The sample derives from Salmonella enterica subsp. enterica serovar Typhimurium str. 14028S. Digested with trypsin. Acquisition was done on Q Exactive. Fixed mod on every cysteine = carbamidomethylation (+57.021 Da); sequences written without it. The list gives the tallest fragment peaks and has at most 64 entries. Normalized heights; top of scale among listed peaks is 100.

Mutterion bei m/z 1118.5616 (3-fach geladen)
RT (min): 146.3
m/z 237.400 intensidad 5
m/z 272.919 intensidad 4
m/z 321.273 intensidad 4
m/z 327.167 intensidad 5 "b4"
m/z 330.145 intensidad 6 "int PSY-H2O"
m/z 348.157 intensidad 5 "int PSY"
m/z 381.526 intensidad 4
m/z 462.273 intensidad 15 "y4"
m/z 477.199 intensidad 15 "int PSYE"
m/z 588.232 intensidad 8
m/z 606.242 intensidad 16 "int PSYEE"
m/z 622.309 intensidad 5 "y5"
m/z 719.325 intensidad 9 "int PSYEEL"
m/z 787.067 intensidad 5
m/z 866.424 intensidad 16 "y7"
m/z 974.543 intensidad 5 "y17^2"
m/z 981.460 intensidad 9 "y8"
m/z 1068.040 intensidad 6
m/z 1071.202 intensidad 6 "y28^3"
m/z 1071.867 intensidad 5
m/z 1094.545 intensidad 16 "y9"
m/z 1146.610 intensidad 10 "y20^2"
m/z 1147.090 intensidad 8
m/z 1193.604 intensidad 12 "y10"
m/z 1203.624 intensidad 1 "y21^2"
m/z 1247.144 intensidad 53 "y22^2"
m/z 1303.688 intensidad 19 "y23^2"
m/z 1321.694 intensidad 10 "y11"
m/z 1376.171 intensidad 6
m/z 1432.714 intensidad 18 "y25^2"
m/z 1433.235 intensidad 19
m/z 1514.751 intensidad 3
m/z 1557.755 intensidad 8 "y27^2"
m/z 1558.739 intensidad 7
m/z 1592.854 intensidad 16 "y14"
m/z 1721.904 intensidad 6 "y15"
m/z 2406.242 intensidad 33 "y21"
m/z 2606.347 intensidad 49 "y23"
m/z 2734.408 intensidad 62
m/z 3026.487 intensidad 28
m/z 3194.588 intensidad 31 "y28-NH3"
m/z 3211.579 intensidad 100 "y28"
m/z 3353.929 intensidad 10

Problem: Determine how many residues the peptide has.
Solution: 30 residues in total.

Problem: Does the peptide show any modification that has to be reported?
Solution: No modifications to list.

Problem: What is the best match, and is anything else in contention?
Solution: AAPSYEELSNSQELLETGIKVIDLMCPFAK [99%]